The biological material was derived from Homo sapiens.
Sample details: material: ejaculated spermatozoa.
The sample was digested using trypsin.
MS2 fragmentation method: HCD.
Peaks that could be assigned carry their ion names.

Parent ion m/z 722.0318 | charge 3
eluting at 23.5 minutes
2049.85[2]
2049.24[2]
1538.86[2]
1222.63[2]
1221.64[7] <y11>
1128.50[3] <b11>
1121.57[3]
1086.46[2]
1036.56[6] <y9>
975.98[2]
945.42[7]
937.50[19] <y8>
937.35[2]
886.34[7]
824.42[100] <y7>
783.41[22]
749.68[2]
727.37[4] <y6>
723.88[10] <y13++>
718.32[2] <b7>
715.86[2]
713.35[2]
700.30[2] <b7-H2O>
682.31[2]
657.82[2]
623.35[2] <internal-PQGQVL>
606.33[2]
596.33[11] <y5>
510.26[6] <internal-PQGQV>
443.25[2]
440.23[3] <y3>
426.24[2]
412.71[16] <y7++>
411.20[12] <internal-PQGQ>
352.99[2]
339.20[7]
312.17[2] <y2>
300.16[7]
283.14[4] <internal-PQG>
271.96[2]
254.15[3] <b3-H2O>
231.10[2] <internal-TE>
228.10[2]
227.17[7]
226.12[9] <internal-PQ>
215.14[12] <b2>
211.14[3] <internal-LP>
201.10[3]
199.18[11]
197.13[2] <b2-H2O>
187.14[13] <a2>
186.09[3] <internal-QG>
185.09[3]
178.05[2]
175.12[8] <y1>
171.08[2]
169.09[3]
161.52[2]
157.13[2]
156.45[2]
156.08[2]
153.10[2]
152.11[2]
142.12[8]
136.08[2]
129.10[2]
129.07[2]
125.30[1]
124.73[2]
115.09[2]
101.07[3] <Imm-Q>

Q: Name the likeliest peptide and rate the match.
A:
- LTGSTEEPQGQVLPMGVQHR, probability 99%

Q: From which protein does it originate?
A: Coiled-coil domain-containing protein 40 (CCDC40, Q4G0X9), residues 184 to 203.

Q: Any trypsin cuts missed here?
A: The peptide contains none.